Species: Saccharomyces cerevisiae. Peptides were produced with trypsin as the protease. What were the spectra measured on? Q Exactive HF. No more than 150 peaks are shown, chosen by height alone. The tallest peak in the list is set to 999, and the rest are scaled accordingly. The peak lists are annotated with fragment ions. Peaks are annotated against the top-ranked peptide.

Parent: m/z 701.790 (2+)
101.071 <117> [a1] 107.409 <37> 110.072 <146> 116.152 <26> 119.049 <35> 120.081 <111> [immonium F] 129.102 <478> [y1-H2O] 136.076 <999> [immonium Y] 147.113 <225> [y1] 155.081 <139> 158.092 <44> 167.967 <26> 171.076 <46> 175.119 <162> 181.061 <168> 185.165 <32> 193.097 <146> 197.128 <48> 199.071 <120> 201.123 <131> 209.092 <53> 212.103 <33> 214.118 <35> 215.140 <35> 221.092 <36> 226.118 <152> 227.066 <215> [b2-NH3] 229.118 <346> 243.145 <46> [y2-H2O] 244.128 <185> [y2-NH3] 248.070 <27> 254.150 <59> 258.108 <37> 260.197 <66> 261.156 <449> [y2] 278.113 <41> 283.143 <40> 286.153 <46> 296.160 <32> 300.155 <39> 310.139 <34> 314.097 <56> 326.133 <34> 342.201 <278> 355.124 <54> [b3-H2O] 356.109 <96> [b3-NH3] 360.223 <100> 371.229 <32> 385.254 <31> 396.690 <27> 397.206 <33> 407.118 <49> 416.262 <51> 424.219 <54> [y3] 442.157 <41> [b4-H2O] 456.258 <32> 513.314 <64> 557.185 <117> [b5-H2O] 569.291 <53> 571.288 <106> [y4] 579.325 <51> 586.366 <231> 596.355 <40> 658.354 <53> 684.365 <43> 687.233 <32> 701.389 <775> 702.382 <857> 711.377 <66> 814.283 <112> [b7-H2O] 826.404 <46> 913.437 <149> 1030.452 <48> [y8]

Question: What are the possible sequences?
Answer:
1. QDESDEQFYNK, probability 99%

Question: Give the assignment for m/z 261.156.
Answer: m/z 261.156 represents y2, namely the last 2 residues (NK), charge 1+.